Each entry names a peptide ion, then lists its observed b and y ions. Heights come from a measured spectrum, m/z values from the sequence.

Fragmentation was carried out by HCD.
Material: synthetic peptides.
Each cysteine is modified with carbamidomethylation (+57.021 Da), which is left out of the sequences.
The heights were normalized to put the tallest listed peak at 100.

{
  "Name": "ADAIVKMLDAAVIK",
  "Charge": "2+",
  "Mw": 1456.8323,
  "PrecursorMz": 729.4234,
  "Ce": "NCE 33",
  "mz": [147.11, 187.07, 258.11, 260.20, 359.27, 371.19, 470.26, 598.36, 616.37, 729.45],
  "intensity": [15, 1, 12, 24, 18, 100, 36, 2, 4, 92],
  "ann": ["y1", "b2", "b3", "y2", "y3", "b4", "b5", "b6", "y6", "y7"]
}

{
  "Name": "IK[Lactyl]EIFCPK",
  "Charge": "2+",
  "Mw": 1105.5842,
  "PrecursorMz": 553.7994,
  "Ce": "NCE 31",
  "mz": [147.11, 244.17, 314.21, 332.68, 443.25, 497.26, 551.26, 556.33, 703.40, 793.39, 863.43, 960.49, 993.51],
  "intensity": [42, 100, 73, 53, 77, 7, 14, 2, 4, 5, 2, 1, 2],
  "ann": ["y1", "y2", "b2", "y5^2+", "b3", "y7^2+", "y4", "b4", "b5", "y6", "b6", "b7", "y7"]
}

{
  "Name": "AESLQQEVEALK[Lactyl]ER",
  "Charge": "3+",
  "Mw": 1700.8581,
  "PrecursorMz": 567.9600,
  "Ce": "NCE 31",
  "mz": [175.12, 201.09, 252.64, 288.12, 304.16, 309.18, 401.20, 504.28, 523.28, 529.26, 587.31, 617.36, 651.34, 657.32, 688.40, 751.40, 786.36, 817.44, 885.43, 916.51, 1014.47, 1045.55, 1085.51, 1173.61, 1301.67],
  "intensity": [58, 39, 2, 15, 39, 26, 23, 95, 5, 19, 5, 67, 1, 8, 76, 3, 28, 100, 4, 4, 2, 10, 2, 1, 1],
  "ann": ["y1", "b2", "y3^2+", "b3", "y2", "y4^2+", "b4", "y3", "y8^2+", "b5", "y9^2+", "y4", "y10^2+", "b6", "y5", "y12^2+", "b7", "y6", "b8", "y7", "b9", "y8", "b10", "y9", "y10"]
}

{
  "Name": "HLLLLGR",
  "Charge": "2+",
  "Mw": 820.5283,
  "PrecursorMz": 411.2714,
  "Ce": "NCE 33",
  "mz": [175.12, 232.14, 251.15, 345.22, 364.23, 458.31, 571.39, 684.48],
  "intensity": [41, 7, 54, 8, 7, 25, 100, 61],
  "ann": ["y1", "y2", "b2", "y3", "b3", "y4", "y5", "y6"]
}